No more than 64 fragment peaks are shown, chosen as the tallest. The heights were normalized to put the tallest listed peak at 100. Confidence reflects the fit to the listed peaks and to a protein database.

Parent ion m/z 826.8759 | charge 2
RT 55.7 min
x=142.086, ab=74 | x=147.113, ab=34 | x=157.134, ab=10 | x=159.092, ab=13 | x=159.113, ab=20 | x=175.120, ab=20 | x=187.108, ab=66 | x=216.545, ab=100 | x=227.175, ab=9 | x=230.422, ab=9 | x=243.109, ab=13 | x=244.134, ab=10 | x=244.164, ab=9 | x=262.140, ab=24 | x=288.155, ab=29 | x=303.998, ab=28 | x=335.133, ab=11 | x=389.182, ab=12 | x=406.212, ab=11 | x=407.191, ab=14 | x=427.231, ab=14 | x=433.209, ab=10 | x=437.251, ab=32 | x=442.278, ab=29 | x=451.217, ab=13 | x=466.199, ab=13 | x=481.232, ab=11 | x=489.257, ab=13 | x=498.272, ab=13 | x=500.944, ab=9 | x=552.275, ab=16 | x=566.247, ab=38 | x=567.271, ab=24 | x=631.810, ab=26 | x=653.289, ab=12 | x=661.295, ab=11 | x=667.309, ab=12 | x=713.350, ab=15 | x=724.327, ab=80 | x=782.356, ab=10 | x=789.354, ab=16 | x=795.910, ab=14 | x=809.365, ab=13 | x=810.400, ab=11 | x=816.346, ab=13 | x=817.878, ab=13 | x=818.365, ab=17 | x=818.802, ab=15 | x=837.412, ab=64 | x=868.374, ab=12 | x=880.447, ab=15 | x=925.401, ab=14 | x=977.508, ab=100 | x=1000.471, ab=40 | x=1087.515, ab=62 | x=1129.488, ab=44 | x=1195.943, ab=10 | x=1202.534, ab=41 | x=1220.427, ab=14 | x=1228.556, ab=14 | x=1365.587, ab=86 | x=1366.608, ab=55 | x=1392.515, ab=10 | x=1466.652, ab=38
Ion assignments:
- 175.120: y1
- 437.251: y3
- 552.275: y4
- 667.309: y5
- 724.327: y6
- 837.412: y7
- 1000.471: y8
- 1087.515: y9
- 1202.534: y10
- 1365.587: y11
- 1466.652: y12
- 288.155: b2
- 451.217: b3
- 566.247: b4
- 653.289: b5
- 816.346: b6
- 433.209: b3-H2O
- 159.113: a1
- 817.878: precursor-H2O(2+)
- 818.365: precursor-NH3(2+)
Peptide candidates:
* K[Carboxymethyl]TYDSYLGDDYVR, probability 75%
Precursor neutral mass: 1651.737 Da

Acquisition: Sampled organism(s): Bos taurus. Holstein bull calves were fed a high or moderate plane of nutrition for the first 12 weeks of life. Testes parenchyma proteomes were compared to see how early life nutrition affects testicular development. Sample conditions: material: testes parenchyma. Proteolytic enzyme: trypsin. Peptides were fragmented with HCD and the spectra were recorded on Q Exactive.